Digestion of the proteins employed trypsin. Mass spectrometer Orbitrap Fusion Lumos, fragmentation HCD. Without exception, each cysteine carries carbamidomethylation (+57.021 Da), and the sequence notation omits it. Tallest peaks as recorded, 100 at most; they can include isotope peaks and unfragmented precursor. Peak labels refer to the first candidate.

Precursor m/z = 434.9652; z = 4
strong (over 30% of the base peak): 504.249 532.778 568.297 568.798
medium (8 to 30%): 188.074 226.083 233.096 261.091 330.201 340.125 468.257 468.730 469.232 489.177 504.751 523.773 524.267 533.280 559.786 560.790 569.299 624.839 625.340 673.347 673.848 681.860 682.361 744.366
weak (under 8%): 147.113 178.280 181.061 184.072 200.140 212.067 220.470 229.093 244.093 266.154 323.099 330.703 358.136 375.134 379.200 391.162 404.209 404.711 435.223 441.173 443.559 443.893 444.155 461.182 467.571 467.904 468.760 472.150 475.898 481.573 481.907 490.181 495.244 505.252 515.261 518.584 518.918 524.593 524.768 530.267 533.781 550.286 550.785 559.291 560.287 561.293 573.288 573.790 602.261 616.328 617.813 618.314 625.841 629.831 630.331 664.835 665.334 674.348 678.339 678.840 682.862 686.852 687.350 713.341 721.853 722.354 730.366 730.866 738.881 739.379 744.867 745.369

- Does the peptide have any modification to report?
  No modification to report.

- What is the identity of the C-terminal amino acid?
  Lysine, symbol K.

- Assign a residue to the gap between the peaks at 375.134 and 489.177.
  The difference is 114.043, which corresponds to asparagine (N), residue mass 114.043.

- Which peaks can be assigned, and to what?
  568.297: y9++; 568.798: y9++ isotope; 532.778: y8++; 533.280: y8++ isotope; 624.839: y10++; 569.299: y9++ 2nd isotope; 625.340: y10++ isotope; 681.860: y11++; 682.361: y11++ isotope; 489.177: b4; 233.096: a2; 468.257: y7++; 559.786: y9-NH3++; 524.267: y8-NH3++; 261.091: b2; 340.125: ENN-H2O internal; 523.773: y8-H2O++; 330.201: y5++; 673.347: y11-NH3++; 226.083: EN-H2O internal; 560.790: y9-NH3++ 2nd isotope; 673.848: y11-NH3++ isotope; 533.781: y8++ 2nd isotope; 560.287: y9-NH3++ isotope; 682.862: y11++ 2nd isotope; 625.841: y10++ 2nd isotope; 375.134: b3; 468.760: y7++ isotope; 229.093: NN internal; 559.291: y9-H2O++; 739.379: y12++ isotope; 738.881: y12++; 730.866: y12-NH3++ isotope; 561.293: y9-NH3++ 3rd isotope; 524.768: y8-NH3++ isotope; 730.366: y12-NH3++; 490.181: b4 isotope; 220.470: y5+++; 602.261: b5; 461.182: a4; 472.150: b4-NH3; 674.348: y11-NH3++ 2nd isotope; 244.093: EN internal; 330.703: y5++ isotope; 147.113: y1; 358.136: ENN internal; 379.200: y9+++; 616.328: y10-NH3++

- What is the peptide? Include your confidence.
  * MENNLAEFERRAEK	0.99